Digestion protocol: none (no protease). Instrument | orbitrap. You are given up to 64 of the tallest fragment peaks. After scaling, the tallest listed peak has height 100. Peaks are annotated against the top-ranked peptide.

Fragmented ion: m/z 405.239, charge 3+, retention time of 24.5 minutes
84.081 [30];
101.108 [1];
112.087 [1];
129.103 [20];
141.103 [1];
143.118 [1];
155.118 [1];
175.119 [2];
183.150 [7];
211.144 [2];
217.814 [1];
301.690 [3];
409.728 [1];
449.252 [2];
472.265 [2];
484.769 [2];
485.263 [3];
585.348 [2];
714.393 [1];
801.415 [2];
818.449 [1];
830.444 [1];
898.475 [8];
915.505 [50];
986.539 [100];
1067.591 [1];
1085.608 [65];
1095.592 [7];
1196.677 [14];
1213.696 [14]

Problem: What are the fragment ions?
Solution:
84.081: imm(K-NH3)
101.108: a1+
112.087: imm(R-NH3)
141.103: b3-H2O++
175.119: y1+
211.144: b2-NH3+
301.690: y5++
409.728: y7++
449.252: y8-H2O++
472.265: y4-NH3+
484.769: y9-H2O++
485.263: y9-NH3++
585.348: y5-NH3+
714.393: y6-NH3+
801.415: y7-NH3+
818.449: y7+
898.475: y8-NH3+
915.505: y8+
986.539: y9+
1067.591: y10-H2O+
1085.608: y10+
1213.696: p+

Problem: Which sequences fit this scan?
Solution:
  KVAPSELARSR (99%)

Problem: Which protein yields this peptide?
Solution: Talin rod domain-containing protein 1 (TLNRD1, Q9H1K6), residues 236 to 246.

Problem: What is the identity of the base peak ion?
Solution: The ion at m/z 986.539 is y9+, corresponding to the last 9 residues (APSELARSR), charge 1+.